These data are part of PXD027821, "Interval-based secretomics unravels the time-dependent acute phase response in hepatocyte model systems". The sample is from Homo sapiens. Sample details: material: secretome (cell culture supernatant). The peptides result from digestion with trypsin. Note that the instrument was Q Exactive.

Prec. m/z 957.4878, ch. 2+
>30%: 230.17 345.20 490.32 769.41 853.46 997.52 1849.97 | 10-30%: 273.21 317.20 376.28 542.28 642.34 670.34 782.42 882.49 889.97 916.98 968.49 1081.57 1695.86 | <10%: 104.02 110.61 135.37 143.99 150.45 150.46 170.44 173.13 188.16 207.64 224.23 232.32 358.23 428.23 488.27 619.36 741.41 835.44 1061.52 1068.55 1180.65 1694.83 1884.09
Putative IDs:
1. [TMT6plex]-DM[Oxidation]NQVLDAYENK[TMT6plex] (confidence 99%)
Calculated mass: 1912.9606 Da
Explained intensity: 62%
Cleavages seen: 8 of 11
Species: Homo sapiens
Neutral mass: 1912.961 Da
Residues the ladder does not order: M2-V5
Identified fragments: 230.17 = whole tag, 317.20 = a1, 345.20 = b1, 376.28 = y1, 428.23 = b2-CH4SO, 490.32 = y2, 542.28 = b3-CH4SO, 619.36 = y3, 670.34 = b4-CH4SO, 782.42 = y4, 853.46 = y5, 882.49 = b6-CH4SO, 968.49 = y6, 997.52 = b7-CH4SO, 1061.52 = b7, 1068.55 = b8-CH4SO, 1081.57 = y7